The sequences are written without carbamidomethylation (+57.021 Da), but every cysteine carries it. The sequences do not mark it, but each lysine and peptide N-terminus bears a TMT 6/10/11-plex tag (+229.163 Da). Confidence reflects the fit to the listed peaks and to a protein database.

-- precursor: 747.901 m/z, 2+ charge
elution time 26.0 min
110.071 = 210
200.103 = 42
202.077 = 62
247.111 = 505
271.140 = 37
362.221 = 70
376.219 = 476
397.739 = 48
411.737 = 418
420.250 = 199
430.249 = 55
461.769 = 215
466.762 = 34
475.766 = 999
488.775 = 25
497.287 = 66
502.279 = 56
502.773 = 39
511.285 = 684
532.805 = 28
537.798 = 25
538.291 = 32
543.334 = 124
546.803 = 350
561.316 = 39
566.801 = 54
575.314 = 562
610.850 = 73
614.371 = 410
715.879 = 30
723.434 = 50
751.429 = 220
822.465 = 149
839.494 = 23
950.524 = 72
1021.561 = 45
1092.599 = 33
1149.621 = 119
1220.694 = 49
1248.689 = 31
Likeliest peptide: EAIAHAQAAGVPM [very high, 99%]
Calculated monoisotopic mass: 1493.7863 Da; Cleavages seen: 10 of 12; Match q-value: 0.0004; Protein: Translation initiation factor IF-2 (infB, A0A411DR33); Precursor neutral mass: 1493.787 Da; Stretches of unproven order: E1-A2, P12-M13
Peak assignments: b7 2+ at 475.766, b8 2+ at 511.285, b10 2+ at 575.314, y2 at 247.111, b6 2+ at 411.737, b4 at 614.371, b9 2+ at 546.803, b5 at 751.429, immonium H at 110.071, b6 at 822.465, b3 at 543.334, b10 at 1149.621, b7 at 950.524, b8-H2O 2+ at 502.279, b2 at 430.249, b10-NH3 2+ at 566.801, a5 at 723.434, a11 at 1220.694, b8 at 1021.561, internal AQ at 200.103, b8-NH3 2+ at 502.773, internal AQA at 271.140, b7-H2O 2+ at 466.762, b9 at 1092.599, b9-NH3 2+ at 538.291, b11 at 1248.689, b9-H2O 2+ at 537.798

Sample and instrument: The sample is from Chryseobacterium sp. P567. Experimental condition: strain: WX1; material: cells; time: 24 h; medium: doxycycline degradation medium. The peptides come from proteins digested with trypsin. Data were collected with HCD fragmentation on Orbitrap Exploris 480.